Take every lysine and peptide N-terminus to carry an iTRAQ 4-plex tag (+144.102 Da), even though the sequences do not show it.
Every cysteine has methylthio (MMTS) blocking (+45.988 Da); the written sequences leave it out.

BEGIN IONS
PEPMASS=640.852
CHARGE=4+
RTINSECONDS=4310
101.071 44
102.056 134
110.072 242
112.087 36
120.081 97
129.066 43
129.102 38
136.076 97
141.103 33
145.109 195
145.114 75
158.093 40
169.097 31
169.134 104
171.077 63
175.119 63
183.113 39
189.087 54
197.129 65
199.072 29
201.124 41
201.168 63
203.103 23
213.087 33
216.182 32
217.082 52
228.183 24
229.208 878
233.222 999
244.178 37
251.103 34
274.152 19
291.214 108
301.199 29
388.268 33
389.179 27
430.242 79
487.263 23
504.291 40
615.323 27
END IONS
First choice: VADGQISTEVSEAPVASDKPK (90%)
PTMs: only the fixed ones | Theoretical neutral mass: 2559.3757 Da | Intensity explained: 17% | Cleavages seen: 6 of 20 | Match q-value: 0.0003
What each peak is:
y1 291.214
y2 388.268
b1 244.178
b3 430.242
b4 487.263
b5 615.323
a1 216.182
immonium Q 101.071
immonium E 102.056
intact tag 145.109

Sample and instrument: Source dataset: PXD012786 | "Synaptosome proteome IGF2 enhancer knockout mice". The sample material stems from Mus musculus. Sample conditions: strain: 129S1 background; material: striatal synaptosomes; itraq channels: wild type and Igf2 enhancer knockout striatum pools. Proteolysis: trypsin. The experiment used Q Exactive as its mass spectrometer.